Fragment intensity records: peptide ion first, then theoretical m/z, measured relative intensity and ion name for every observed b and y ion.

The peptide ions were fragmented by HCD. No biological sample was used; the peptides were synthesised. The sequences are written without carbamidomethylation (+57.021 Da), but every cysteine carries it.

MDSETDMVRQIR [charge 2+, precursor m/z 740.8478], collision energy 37
175.119	659 [y1]
247.075	330 [b2]
288.203	50 [y2]
334.107	130 [b3]
401.739	929 [y6++]
416.262	120 [y3]
459.253	90 [y7++]
463.149	60 [b4]
509.777	250 [y8++]
564.197	40 [b5]
617.814	999 [y10++]
675.328	50 [y11++]
679.224	50 [b6]
802.472	40 [y6]
1018.546	30 [y8]
1065.434	70 [b9]
1193.493	80 [b10]

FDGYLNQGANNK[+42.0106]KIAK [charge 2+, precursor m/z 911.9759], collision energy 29
147.113	250 [y1]
218.150	669 [y2]
263.103	310 [b2]
320.124	819 [b3]
331.234	470 [y3]
459.329	330 [y4]
483.187	440 [b4]
596.271	160 [b5]
614.344	220 [y11++]
629.434	90 [y5]
670.886	310 [y12++]
710.314	90 [b6]
743.477	90 [y6]
752.418	80 [y13++]
780.928	559 [y14++]
838.923	270 [b15++]
857.520	250 [y7]
928.557	190 [y8]
985.579	999 [y9]
1113.637	320 [y10]
1227.680	909 [y11]
1340.765	360 [y12]

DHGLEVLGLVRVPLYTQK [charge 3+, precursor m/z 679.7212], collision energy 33
147.113	220 [y1]
253.093	999 [b2]
275.171	120 [y2]
310.115	350 [b3]
376.219	160 [y3]
423.199	120 [b4]
502.798	10 [y8++]
539.282	70 [y4]
552.241	160 [b5]
595.338	50 [b11++]
637.385	70 [y11++]
644.872	150 [b12++]
651.310	130 [b6]
693.399	70 [b13++]
693.927	120 [y12++]
743.461	140 [y13++]
749.419	120 [y6]
749.941	170 [b14++]
764.394	80 [b7]
807.983	160 [y14++]
821.415	50 [b8]
831.472	80 [b15++]
848.488	40 [y7]
864.525	160 [y15++]
881.996	60 [b16++]
893.035	589 [y16++]
934.499	50 [b9]
1004.589	20 [y8]
1103.657	40 [y9]
1273.763	100 [y11]
1386.847	70 [y12]

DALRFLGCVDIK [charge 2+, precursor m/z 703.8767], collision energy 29
147.113	428 [y1]
260.197	761 [y2]
375.224	95 [y3]
467.234	95 [b8++]
574.282	95 [b10++]
646.363	285 [y11++]
691.344	95 [y6]
716.409	143 [b6]
773.430	48 [b7]
933.461	95 [b8]
1032.530	143 [b9]
1147.556	999 [b10]
1260.641	143 [b11]

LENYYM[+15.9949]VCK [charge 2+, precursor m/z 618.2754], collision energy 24
147.113	70 [y1]
243.134	629 [b2]
307.143	120 [y2]
357.177	170 [b3]
406.212	80 [y3]
440.191	30 [y6++]
497.212	110 [y7++]
520.240	60 [b4]
553.247	140 [y4]
561.733	40 [y8++]
683.304	20 [b5]
716.311	410 [y5]
830.339	10 [b6]
879.374	250 [y6]
929.407	130 [b7]
993.417	999 [y7]
1089.438	20 [b8]
1122.459	160 [y8]

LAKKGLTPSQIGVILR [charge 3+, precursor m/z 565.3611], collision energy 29
175.119	60 [y1]
185.128	70 [b2]
288.203	40 [y2]
335.734	30 [y6++]
356.739	20 [b7++]
401.287	120 [y3]
405.266	20 [b8++]
441.318	10 [b4]
448.782	60 [b9++]
491.806	160 [y9++]
498.340	20 [b5]
500.355	110 [y4]
512.811	240 [b10++]
542.330	30 [y10++]
557.377	999 [y5]
569.353	90 [b11++]
597.864	30 [b12++]
611.424	40 [b6]
647.398	20 [b13++]
670.461	410 [y6]
691.430	30 [y13++]
712.472	170 [b7]
755.477	50 [y14++]
790.996	20 [y15++]
798.520	130 [y7]
885.552	100 [y8]
896.556	40 [b9]
982.604	60 [y9]
1024.615	90 [b10]

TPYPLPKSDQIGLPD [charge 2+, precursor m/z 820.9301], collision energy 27
199.108	50 [b2]
231.098	999 [y2]
344.182	40 [y3]
362.171	100 [b3]
459.224	20 [b4]
572.308	100 [b5]
640.348	30 [y12++]
649.343	90 [b12++]
669.361	20 [b6]
705.885	140 [b13++]
721.880	20 [y13++]
754.411	20 [b14++]
797.456	10 [b7]
999.515	20 [b9]
1069.552	40 [y10]
1127.573	20 [b10]
1240.657	40 [b11]
1279.689	60 [y12]
1297.679	60 [b12]
1410.763	310 [b13]

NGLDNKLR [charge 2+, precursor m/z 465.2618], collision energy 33
172.072	350 [b2]
175.119	460 [y1]
285.156	110 [b3]
288.203	180 [y2]
323.188	120 [y5++]
379.730	150 [y6++]
408.240	440 [y7++]
416.298	100 [y3]
530.341	370 [y4]
645.368	999 [y5]
758.452	240 [y6]
815.473	160 [y7]

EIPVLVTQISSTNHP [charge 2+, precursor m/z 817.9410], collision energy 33
116.071	160 [y1]
243.134	210 [b2]
253.130	170 [y2]
340.187	140 [b3]
439.255	240 [b4]
552.339	120 [b5]
555.252	150 [y5]
642.284	400 [y6]
696.878	260 [y13++]
755.368	350 [y7]
883.427	250 [y8]
984.474	999 [y9]
1083.543	689 [y10]
1196.627	629 [y11]
1392.748	260 [y13]